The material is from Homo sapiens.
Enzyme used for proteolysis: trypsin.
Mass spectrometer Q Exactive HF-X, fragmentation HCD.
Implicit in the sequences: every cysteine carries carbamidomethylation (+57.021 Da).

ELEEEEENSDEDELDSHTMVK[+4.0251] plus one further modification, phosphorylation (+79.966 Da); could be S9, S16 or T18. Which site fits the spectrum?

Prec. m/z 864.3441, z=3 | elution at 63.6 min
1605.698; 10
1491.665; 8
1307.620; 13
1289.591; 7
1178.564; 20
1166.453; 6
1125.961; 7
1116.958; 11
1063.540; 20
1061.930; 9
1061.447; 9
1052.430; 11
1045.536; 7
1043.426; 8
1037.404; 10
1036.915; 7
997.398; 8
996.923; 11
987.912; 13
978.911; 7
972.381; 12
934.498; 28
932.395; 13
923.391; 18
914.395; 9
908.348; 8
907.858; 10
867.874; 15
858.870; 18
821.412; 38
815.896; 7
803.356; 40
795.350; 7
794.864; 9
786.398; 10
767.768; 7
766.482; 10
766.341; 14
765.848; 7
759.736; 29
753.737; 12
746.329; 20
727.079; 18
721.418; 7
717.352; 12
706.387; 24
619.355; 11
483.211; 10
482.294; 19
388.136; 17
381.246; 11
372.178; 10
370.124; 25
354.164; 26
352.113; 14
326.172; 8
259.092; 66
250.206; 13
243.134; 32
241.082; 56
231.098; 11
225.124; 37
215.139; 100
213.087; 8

Fits S9, not S16: y6 at 706.387, y7 at 821.412 and y8 at 934.498. Localization to S9 is in line with y6 at 706.387, y7 at 821.412 and y8 at 934.498; localization to T18 is not. The modification is assigned to S9: ELEEEEENS[+79.9663]DEDELDSHTMVK[+4.0251].

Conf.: almost certain
Marked peaks: a2 215.139, b2-18 225.124, internal-EE-28 231.098, internal-EE-18 241.082, b2 243.134, y2 250.206, internal-EE 259.092, b3-18 354.164, internal-EEE-18 370.124, b3 372.178, y3 381.246, internal-EEE 388.136, y4 482.294, b4-18 483.211, y5 619.355, y6 706.387, y13-98^2 746.329, y14-98^2 803.356, y7 821.412, y15-98^2 867.874, y15-18^2 907.858, y15-17^2 908.348, y16-98^2 932.395, y8 934.498, y16-18^2 972.381, y17-98^2 996.923, y17-17^2 1037.404, y9-18 1045.536, y18-98^2 1061.447, y9 1063.540, y19-98^2 1125.961, y10 1178.564, y11-18 1289.591, y11 1307.620, y13-98 1491.665, y14-98 1605.698